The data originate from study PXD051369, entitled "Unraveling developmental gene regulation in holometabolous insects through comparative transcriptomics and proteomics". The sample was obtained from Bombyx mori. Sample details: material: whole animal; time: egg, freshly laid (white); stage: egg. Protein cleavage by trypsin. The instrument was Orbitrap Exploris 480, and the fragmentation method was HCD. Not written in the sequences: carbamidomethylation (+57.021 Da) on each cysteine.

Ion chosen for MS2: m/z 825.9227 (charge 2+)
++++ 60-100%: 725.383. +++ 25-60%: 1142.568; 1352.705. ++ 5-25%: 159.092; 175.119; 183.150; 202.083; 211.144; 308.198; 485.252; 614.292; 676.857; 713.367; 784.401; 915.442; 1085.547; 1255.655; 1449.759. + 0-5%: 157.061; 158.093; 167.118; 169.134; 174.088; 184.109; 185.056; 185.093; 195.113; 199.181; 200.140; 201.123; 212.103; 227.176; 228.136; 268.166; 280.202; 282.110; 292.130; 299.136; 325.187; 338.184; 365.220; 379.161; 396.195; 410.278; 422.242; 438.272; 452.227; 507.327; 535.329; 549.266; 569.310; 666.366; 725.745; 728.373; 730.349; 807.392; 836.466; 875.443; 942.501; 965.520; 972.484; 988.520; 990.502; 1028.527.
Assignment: SNPPLGGLMAVEFYR, 99%
Modifications: none | Theoretical neutral mass: 1649.8236 Da | Error: +4.4 ppm | Explained intensity: 85% | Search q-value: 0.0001 | Precursor neutral mass: 1649.831 Da
Annotation: 158.09 is y1-NH3 | 167.12 is PP-CO internal | 174.09 is a2 | 175.12 is y1 | 183.15 is PL-CO internal | 184.11 is NP-CO internal | 185.06 is b2-NH3 | 195.11 is PP internal | 202.08 is b2 | 211.14 is PL internal | 212.10 is NP internal | 228.14 is LGG internal | 268.17 is PLG internal | 282.11 is b3-NH3 | 299.14 is b3 | 308.20 is PPL internal | 325.19 is PLGG internal | 338.18 is y2 | 365.22 is PPLG internal | 379.16 is b4-NH3 | 422.24 is NPPL internal | 438.27 is PLGGL internal | 485.25 is y3 | 549.27 is b6-NH3 | 569.31 is PLGGLM internal | 614.29 is y4 | 676.86 is y12^2 | 713.37 is y5 | 725.38 is y13^2 | 784.40 is y6 | 915.44 is y7 | 1028.53 is y8 | 1085.55 is y9 | 1142.57 is y10 | 1255.66 is y11 | 1352.71 is y12 | 1449.76 is y13